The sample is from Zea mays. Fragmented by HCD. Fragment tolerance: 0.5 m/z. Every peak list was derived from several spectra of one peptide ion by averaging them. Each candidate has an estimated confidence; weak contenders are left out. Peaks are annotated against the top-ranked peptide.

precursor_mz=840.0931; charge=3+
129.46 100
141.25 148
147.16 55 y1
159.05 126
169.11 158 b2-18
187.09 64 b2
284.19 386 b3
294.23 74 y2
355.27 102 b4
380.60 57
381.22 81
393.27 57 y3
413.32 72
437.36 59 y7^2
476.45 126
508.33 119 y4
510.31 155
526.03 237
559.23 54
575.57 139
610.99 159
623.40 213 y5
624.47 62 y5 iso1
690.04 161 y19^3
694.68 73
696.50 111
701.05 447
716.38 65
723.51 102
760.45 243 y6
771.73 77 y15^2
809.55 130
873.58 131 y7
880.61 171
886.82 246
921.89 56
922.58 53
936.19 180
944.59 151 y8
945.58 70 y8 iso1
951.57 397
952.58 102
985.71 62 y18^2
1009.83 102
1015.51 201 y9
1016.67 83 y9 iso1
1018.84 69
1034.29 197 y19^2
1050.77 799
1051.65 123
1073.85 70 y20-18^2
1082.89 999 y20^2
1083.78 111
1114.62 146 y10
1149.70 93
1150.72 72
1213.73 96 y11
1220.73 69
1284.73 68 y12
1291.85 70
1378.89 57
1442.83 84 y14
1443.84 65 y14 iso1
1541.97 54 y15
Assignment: DAPAPPWELVSAAVVAALHDDVM[+15.9949]K (99%)
PTMs: oxidation on M23
Calculated monoisotopic mass: 2517.2574 Da
Intensity explained: 46%
Stretches of unproven order: D1-A2, W7-L9, S11-A12